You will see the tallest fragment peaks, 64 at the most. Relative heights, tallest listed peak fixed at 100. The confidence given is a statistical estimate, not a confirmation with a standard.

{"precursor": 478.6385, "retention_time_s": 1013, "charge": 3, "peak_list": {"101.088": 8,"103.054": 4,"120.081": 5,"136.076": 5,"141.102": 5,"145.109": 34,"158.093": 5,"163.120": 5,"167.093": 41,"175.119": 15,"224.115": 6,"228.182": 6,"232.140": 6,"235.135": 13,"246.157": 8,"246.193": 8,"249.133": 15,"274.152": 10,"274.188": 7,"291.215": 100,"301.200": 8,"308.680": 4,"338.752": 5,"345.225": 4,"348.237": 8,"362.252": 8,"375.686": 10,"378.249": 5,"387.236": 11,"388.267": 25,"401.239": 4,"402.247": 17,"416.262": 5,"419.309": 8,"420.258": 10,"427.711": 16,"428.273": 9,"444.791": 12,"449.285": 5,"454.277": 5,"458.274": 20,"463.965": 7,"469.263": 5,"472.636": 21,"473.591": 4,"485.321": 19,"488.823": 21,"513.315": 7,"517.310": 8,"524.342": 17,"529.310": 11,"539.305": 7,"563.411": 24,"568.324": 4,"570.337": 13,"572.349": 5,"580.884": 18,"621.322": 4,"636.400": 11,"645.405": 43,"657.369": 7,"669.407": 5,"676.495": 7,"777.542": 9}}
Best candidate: [iTRAQ4plex]-ELAAQTIK[iTRAQ4plex]K[iTRAQ4plex]
How sure: near certain, 99%
Modified residues: an iTRAQ 4-plex tag on the N-terminus, an iTRAQ 4-plex tag on K8 and an iTRAQ 4-plex tag on K9; Elemental formula: C56[13C]9H116N15[15N]3O17; Calculated monoisotopic mass: 1432.8979 Da; Matched intensity: 44%; Cleavages seen: 8 of 8; Protein match: Inter-alpha-trypsin inhibitor heavy chain H1 (ITIH1, P19827); Neutral mass: 1432.894 Da; Order not shown by the fragments: none
Ion assignments: {"145.109": "whole tag", "246.157": "a1+", "274.152": "b1+", "274.188": "y1-NH3+", "291.215": "y1+", "338.752": "y3++", "387.236": "b2+", "444.791": "y5-NH3++", "458.274": "b3+", "472.636": "p-H2O+++", "488.823": "y6++", "524.342": "y7++", "529.310": "b4+", "563.411": "y2+", "572.349": "b8++", "580.884": "y8++", "657.369": "b5+", "676.495": "y3+", "777.542": "y4+"}

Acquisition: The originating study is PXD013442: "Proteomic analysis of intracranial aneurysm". Species: Homo sapiens. Sample conditions: material: brain vessel tissue; groups in itraq mix: control and three intracranial aneurysm subgroups (pooled). The digesting enzyme was trypsin. For these measurements the instrument was LTQ Orbitrap and fragmentation was done by HCD.